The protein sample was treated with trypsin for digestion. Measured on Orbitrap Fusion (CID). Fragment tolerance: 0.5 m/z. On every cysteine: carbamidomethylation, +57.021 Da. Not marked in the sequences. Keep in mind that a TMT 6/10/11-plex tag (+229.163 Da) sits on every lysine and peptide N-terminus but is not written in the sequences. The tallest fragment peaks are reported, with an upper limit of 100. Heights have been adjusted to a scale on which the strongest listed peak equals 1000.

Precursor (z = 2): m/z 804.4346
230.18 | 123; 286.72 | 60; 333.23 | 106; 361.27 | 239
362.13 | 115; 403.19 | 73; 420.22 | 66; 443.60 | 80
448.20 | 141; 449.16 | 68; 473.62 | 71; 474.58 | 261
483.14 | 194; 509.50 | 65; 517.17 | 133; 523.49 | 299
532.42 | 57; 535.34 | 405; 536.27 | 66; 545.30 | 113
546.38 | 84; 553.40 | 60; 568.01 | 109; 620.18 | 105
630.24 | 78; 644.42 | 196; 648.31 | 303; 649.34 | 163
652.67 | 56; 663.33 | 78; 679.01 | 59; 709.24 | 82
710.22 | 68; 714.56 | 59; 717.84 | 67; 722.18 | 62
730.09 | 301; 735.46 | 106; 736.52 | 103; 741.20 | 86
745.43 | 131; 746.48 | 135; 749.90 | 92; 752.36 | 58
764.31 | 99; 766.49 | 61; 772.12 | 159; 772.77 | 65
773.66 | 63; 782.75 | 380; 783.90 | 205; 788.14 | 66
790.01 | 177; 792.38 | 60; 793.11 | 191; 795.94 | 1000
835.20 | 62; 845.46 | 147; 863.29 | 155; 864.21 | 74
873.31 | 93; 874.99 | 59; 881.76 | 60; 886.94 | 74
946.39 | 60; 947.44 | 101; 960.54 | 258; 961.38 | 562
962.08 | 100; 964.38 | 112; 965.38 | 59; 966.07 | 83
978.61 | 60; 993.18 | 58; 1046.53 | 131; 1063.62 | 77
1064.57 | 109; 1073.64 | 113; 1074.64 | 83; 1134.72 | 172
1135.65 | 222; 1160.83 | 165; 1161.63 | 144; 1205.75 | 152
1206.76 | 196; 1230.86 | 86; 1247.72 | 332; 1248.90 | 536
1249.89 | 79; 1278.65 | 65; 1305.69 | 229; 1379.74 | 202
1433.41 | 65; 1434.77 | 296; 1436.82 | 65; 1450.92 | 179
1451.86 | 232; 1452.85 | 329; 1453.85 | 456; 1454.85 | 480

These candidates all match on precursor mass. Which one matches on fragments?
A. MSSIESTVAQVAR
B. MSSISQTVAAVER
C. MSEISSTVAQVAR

B
Ion types: b and y; matched: 14 for A, 21 for B and 10 for C.

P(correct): 99%
Matched peaks: 333.23 -> a1+; 361.27 -> b1+; 403.19 -> y3+; 420.22 -> a2+; 448.20 -> b2+; 535.34 -> b3+; 536.27 -> b3+ isotope; 545.30 -> y5+; 644.42 -> y6+; 648.31 -> b4+; 649.34 -> b4+ isotope; 735.46 -> b5+; 745.43 -> y7+; 845.46 -> b6-H2O+; 947.44 -> b7-NH3+; 960.54 -> y9+; 1046.53 -> b8-NH3+; 1063.62 -> b8+; 1073.64 -> y10+; 1074.64 -> y10+ isotope; 1134.72 -> b9+; 1160.83 -> y11+; 1205.75 -> b10+; 1247.72 -> y12+